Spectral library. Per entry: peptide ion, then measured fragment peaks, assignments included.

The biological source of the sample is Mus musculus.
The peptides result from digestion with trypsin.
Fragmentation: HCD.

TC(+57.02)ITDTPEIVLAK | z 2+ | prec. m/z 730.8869
<pre>
299.171 (9999)
228.134 (8134)
262.085 (7636) [b2]
119.082 (4924)
129.102 (4128) [y1-H2O]
136.076 (3269)
215.139 (2759)
110.072 (2433)
120.081 (2412)
398.239 (2274)
1086.604 (2261) [y10]
200.139 (2231) [y2-H2O]
284.160 (2208)
292.132 (2195)
305.568 (1907)
201.123 (1661) [y2-NH3]
769.481 (1587) [y7]
242.149 (1577)
135.122 (1576)
102.055 (1538) [E immonium]
227.048 (1518)
197.128 (1504)
101.071 (1456)
234.090 (1426) [a2]
412.220 (1421)
147.113 (1304) [y1]
340.186 (1248) [int(PEI)]
440.214 (1224)
394.208 (1155)
243.134 (1124)
271.176 (1088)
218.150 (1083) [y2]
183.149 (1046)
173.128 (1036)
246.126 (1021)
233.149 (1014)
227.102 (1004)
1199.686 (1001) [y11]
175.119 (988)
422.203 (976)
159.091 (963)
331.233 (939) [y3]
187.144 (929)
216.097 (905)
143.118 (904)
203.103 (893)
124.087 (888)
375.169 (863) [b3]
355.197 (854)
430.302 (848) [y4]
171.113 (821)
483.255 (813)
171.076 (806)
274.121 (764)
272.159 (752)
746.406 (746)
499.289 (731)
329.146 (721)
327.130 (714)
439.256 (697) [int(PEIV)]
334.197 (695)
130.086 (693) [y1-NH3]
500.236 (675)
985.553 (670) [y9]
</pre>
Conf.: 99%

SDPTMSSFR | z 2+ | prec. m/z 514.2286
<pre>
728.339 (9999) [y6]
135.122 (9721)
627.291 (9130) [y5]
175.119 (6308) [y1]
413.199 (5869) [y7(2+)]
496.251 (5634) [y4]
171.113 (5082)
120.081 (5043) [F immonium]
825.391 (4956) [y7]
129.102 (4807)
143.118 (4038)
199.107 (3650)
157.061 (3610)
136.076 (3303)
674.383 (3076)
240.097 (2656)
219.113 (2585)
104.053 (2524) [M immonium]
175.071 (2423) [a2]
296.123 (2387)
738.324 (2309)
545.340 (2232)
334.139 (2220)
279.097 (2134)
110.072 (2030)
153.133 (1964)
191.118 (1891)
203.066 (1832) [b2]
407.702 (1827)
181.097 (1813)
171.076 (1777)
711.412 (1709)
857.402 (1698)
248.206 (1686)
215.139 (1608)
267.134 (1595)
416.298 (1561)
147.113 (1523)
262.071 (1505)
129.066 (1470)
212.103 (1366)
115.050 (1362)
204.134 (1339)
369.198 (1338)
485.271 (1262)
382.171 (1255)
420.692 (1249)
814.400 (1240)
130.086 (1191)
136.106 (1119)
787.470 (1106)
287.098 (1103)
230.077 (1083)
102.055 (1078)
182.081 (1066)
325.186 (1055)
305.565 (1048)
254.113 (1017)
429.205 (1011)
353.181 (1006)
186.087 (989)
143.081 (912)
201.124 (881)
409.218 (875) [y3]
</pre>
Conf.: 99%

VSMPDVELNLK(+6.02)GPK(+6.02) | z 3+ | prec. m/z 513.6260
<pre>
120.081 (9999)
611.365 (9169) [y11(2+)]
104.053 (8637) [M immonium]
213.087 (8578)
157.133 (8285)
135.122 (6210) [y1-H2O]
244.165 (5551)
187.107 (4621) [b2]
129.102 (4397)
201.123 (4062)
263.139 (4021)
910.574 (3801) [y8]
312.154 (3757) [int(PDV)]
110.072 (3571)
159.113 (3444) [a2]
1009.644 (3347) [y9]
307.207 (3266) [y3]
668.447 (3134) [y6]
229.118 (3132)
781.530 (2981) [y7]
215.139 (2810)
166.086 (2759)
143.081 (2685)
185.092 (2583)
159.076 (2370)
441.197 (2318) [int(PDVE)]
1124.665 (2262) [y10]
305.568 (2164)
250.185 (2162) [y2]
136.076 (2107)
185.165 (2098)
636.337 (2059) [b12-H2O(2+)]
185.128 (2042)
523.263 (2002)
147.113 (1909)
191.084 (1875)
1221.722 (1795) [y11]
441.322 (1769) [y4]
635.335 (1572)
102.055 (1498) [E immonium]
175.119 (1493)
153.133 (1460) [y1]
226.155 (1429)
735.447 (1399)
407.912 (1393) [y11(3+)]
243.134 (1376)
197.128 (1317)
228.134 (1254)
330.165 (1246)
213.160 (1244)
505.325 (1244) [y9(2+)]
187.144 (1241)
410.177 (1200)
676.884 (1177) [y12(2+)]
815.469 (1177)
183.113 (1133)
173.128 (1131)
143.118 (1130)
183.149 (1109)
213.359 (1107)
187.071 (1037)
379.208 (1033)
459.261 (1031)
783.404 (1029)
</pre>
Conf.: 99%

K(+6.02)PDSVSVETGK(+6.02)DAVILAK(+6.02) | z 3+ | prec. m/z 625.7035
<pre>
135.123 (9999) [y1-H2O]
235.108 (8583)
110.072 (4504)
153.133 (4431) [y1]
120.081 (4270)
224.170 (3664) [y2]
706.315 (2898)
175.119 (2678)
129.102 (2671)
136.107 (2433) [y1-NH3]
561.760 (2132)
173.129 (2037)
102.056 (1903) [E immonium]
985.453 (1855)
263.103 (1847)
984.452 (1827)
569.378 (1800)
870.994 (1684) [y17(2+)]
735.471 (1671) [y7]
337.254 (1606) [y3]
561.259 (1593)
806.372 (1550)
705.814 (1418)
620.029 (1389) [prec-NH3(3+)]
213.087 (1373)
719.407 (1316) [b7]
346.139 (1279)
300.119 (1273) [int(PDS)]
232.175 (1261) [b2]
101.072 (1226)
1122.515 (1153)
514.332 (1141) [y10(2+)]
450.338 (1077) [y4]
848.445 (1074) [b8]
391.193 (1041)
648.331 (1011)
755.849 (1000)
769.927 (971) [b15(2+)]
399.185 (967) [int(PDSV)]
519.289 (956)
324.167 (951)
192.144 (932)
1027.656 (931) [y10]
136.076 (876)
201.123 (860)
1121.509 (840)
286.139 (835) [int(DAV)]
566.336 (835)
621.051 (814)
764.953 (809) [y15(2+)]
691.410 (779) [a7]
822.465 (770) [y16(2+)]
926.622 (765)
621.299 (763)
663.852 (757) [b13(2+)]
171.077 (752)
175.087 (751)
532.300 (748)
1156.697 (747) [y11]
104.053 (746)
106.125 (666)
219.149 (666)
713.383 (648) [b14(2+)]
1006.520 (643) [b10]
</pre>
Conf.: 99%

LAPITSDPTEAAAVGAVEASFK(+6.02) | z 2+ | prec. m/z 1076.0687
<pre>
514.250 (9999) [int(PITSD)]
183.149 (9682) [int(PI-CO)]
211.144 (6088) [int(PI)]
1453.759 (6035) [y15]
814.439 (5473) [y8]
312.191 (5185) [int(PIT)]
282.180 (3879) [b3]
496.240 (3186)
984.534 (3166)
294.181 (3049) [int(PIT-H2O)]
1055.584 (2719) [y11]
1126.619 (2707) [y12]
458.270 (2269) [y4]
913.509 (2242) [y9]
587.312 (2071) [y5]
387.232 (1566) [y3]
305.560 (1555)
686.382 (1510) [y6]
138.055 (1363)
984.006 (1238) [y20(2+)]
367.270 (1141) [a4]
120.081 (1125) [F immonium]
1756.857 (1090) [y18]
399.189 (1072) [int(PTEA)]
1655.826 (1017) [y17]
215.139 (933) [int(IT)]
300.201 (917) [y2]
247.110 (906)
399.219 (901)
975.501 (864)
135.122 (813) [y1-H2O]
185.128 (804) [b2]
541.261 (798) [int(PTEAAA)]
153.133 (767) [y1]
640.331 (746)
698.369 (738) [b7]
1255.659 (737) [y13]
757.417 (727) [y7]
1568.789 (724) [y16]
1435.747 (680) [y15-H2O]
157.134 (666) [a2]
126.055 (638)
470.224 (637) [int(PTEAA)]
383.229 (635) [int(APIT)]
585.287 (633)
365.218 (630)
727.384 (618) [y15(2+)]
381.212 (611)
304.113 (607) [int(TSD)]
328.150 (596) [int(PTE)]
204.086 (590)
395.265 (558) [b4]
478.302 (551) [b5-H2O]
363.202 (544)
768.388 (532)
136.106 (531) [y1-NH3]
199.108 (529) [int(PT)]
565.334 (525) [b6-H2O]
169.097 (513) [int(AP)]
286.103 (509) [int(TSD-H2O)]
355.198 (506)
129.102 (504)
841.393 (503)
168.065 (491)
</pre>
Conf.: 99%

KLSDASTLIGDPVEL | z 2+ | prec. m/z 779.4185
<pre>
243.133 (9999) [y2-H2O]
197.128 (6796)
169.133 (5595)
1101.575 (5302) [b11]
736.372 (5014)
326.170 (4089) [int(PVE)]
132.102 (3755) [y1]
816.444 (3515) [b8]
129.102 (3247)
457.264 (3115) [y4]
279.133 (2888)
110.071 (2641)
929.529 (2541) [b9]
120.081 (2412)
1083.554 (2403)
201.123 (2318)
229.118 (2192)
135.122 (2175)
213.087 (1865)
498.217 (1743)
226.118 (1667)
270.108 (1662) [int(GDP)]
175.119 (1610)
136.075 (1609)
286.139 (1595) [int(IGD)]
762.353 (1589)
261.144 (1544) [y2]
116.071 (1543)
173.128 (1535)
155.081 (1498)
369.176 (1369) [int(GDPV)]
101.071 (1328)
215.139 (1256)
102.055 (1198) [E immonium]
143.118 (1153)
171.112 (1145)
855.466 (1119)
333.191 (1078)
203.138 (1062)
185.092 (1060)
115.087 (1044)
761.366 (1028)
227.102 (1012)
1082.545 (969)
415.197 (964)
242.149 (953)
225.123 (916)
166.086 (886)
1297.697 (865) [b13]
258.108 (852)
185.164 (848)
703.357 (848) [b7]
361.186 (829)
341.182 (815)
444.245 (802) [b4]
564.784 (780)
262.118 (762)
798.437 (760) [b8-H2O]
183.112 (750)
685.352 (742) [b7-H2O]
439.255 (735) [y4-H2O]
1124.425 (707)
599.819 (683) [b12(2+)]
312.155 (674) [int(DPV)]
</pre>
Conf.: 99%